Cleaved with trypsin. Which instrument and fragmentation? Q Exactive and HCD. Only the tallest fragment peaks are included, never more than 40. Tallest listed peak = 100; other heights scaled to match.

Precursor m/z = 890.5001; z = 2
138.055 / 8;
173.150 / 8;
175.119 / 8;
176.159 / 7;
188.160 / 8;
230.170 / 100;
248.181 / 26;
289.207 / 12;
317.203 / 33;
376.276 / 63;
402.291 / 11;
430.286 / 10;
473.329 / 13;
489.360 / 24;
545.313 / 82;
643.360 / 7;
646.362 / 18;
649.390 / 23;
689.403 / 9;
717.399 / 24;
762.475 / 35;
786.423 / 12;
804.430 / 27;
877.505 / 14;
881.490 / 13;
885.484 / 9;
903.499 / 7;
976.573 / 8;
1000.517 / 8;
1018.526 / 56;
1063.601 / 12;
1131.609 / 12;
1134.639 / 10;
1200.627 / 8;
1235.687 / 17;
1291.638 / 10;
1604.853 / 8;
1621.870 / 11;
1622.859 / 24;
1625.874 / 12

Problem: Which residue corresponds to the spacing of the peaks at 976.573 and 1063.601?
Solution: With a residue mass of 87.032, serine (S) matches the gap of 87.028.

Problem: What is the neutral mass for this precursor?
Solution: That works out to 1778.986 Da: (m/z − 1.00728) × 2.

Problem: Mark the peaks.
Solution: 230.170: intact tag; 289.207: a1; 317.203: b1; 376.276: y1; 402.291: a2; 430.286: b2; 489.360: y2; 545.313: b3; 646.362: b4; 649.390: y3; 689.403: a5; 717.399: b5; 762.475: y4; 786.423: b6-H2O; 804.430: b6; 877.505: y5; 881.490: precursor-H2O++; 885.484: b7-H2O; 903.499: b7; 976.573: y6; 1000.517: b8-H2O; 1018.526: b8; 1063.601: y7; 1131.609: b9; 1134.639: y8; 1235.687: y9; 1291.638: b10

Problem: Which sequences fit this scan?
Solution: [TMT6plex]-SLDTASVDLC[Carbamidomethyl]IK[TMT6plex] (confidence 99%)

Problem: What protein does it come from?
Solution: Trimethyllysine dioxygenase, mitochondrial (TMLHE, Q9NVH6), residues 94 to 105.

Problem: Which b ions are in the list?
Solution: b1, b2, b3, b4, b5, b6, b7, b8, b9 and b10.

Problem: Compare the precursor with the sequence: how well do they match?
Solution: That is an error of +0.1 ppm, since the calculated m/z is 890.5000.